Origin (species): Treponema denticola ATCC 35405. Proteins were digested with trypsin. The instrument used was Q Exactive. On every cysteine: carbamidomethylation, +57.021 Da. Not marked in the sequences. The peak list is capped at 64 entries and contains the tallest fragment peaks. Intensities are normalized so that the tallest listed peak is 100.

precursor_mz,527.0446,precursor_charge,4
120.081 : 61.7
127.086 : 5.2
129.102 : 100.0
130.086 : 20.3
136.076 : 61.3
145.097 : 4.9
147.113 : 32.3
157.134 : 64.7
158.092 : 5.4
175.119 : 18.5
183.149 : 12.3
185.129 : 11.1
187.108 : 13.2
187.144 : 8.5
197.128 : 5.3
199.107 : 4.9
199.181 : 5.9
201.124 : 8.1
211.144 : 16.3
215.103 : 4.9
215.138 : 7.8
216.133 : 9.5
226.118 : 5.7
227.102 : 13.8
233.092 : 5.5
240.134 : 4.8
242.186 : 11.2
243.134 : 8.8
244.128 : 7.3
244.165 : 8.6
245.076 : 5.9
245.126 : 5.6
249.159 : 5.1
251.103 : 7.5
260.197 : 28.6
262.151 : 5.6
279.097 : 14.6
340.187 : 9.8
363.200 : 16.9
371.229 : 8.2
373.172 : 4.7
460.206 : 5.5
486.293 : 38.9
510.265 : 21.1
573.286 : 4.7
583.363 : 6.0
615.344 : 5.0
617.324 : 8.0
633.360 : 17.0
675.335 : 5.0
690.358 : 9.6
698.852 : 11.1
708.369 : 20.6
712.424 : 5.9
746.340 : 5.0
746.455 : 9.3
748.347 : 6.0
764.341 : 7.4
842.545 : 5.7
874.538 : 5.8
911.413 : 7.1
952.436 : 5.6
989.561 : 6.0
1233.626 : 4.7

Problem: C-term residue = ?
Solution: Arginine, written R.

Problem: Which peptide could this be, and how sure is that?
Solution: LKEVLEILSKEDPTFTSR [0.99]

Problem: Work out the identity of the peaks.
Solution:
120.081  immonium F
158.092  y1-17
175.119  y1
242.186  b2
245.126  y2-17
262.151  y2
363.200  y3
371.229  b3
373.172  int. KED
460.206  int. SKED
510.265  y4
615.344  b16^3+
690.358  y6-18
708.369  y6
712.424  b6
952.436  y8

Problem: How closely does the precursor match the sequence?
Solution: The m/z should be 527.0427 in theory, so the error is +3.7 ppm.

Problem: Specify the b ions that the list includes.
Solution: b2, b3, b6 and b16.